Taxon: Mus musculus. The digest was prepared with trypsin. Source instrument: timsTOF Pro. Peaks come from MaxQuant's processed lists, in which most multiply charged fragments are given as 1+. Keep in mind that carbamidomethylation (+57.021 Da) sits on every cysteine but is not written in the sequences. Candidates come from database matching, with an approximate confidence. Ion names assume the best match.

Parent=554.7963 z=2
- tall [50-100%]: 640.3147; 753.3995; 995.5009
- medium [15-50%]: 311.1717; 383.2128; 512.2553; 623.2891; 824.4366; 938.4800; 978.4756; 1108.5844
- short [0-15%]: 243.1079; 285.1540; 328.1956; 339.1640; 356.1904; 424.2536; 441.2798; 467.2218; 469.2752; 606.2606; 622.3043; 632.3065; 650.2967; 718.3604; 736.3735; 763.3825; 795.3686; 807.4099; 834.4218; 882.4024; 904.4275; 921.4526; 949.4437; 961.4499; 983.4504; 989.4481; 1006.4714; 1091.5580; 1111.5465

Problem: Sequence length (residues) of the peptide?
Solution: Residue count: 10.

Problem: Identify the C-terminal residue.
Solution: Residue: arginine (R).

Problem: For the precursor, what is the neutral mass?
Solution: From (m/z − 1.00728) × 2 we get 1107.578 Da.

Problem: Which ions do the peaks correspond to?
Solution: internal GNA (243.1079), b3+ (285.1540), a4+ (328.1956), b4-NH3+ (339.1640), b4+ (356.1904), y3+ (383.2128), a5+ (441.2798), b5+ (469.2752), y4+ (512.2553), y5-H2O+ (622.3043), y5-NH3+ (623.2891), y5+ (640.3147), y6-NH3+ (736.3735), y6+ (753.3995), y7-NH3+ (807.4099), y7+ (824.4366), y8-NH3+ (921.4526), y8+ (938.4800), y9-NH3+ (978.4756), y9+ (995.5009), precursor+ (1108.5844)

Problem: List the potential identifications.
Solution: IGNALQEAHR, probability 99%

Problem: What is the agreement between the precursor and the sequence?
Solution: By calculation the m/z is 554.7965, which means an error of -0.4 ppm.

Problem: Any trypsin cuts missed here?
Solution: Missed sites: 0.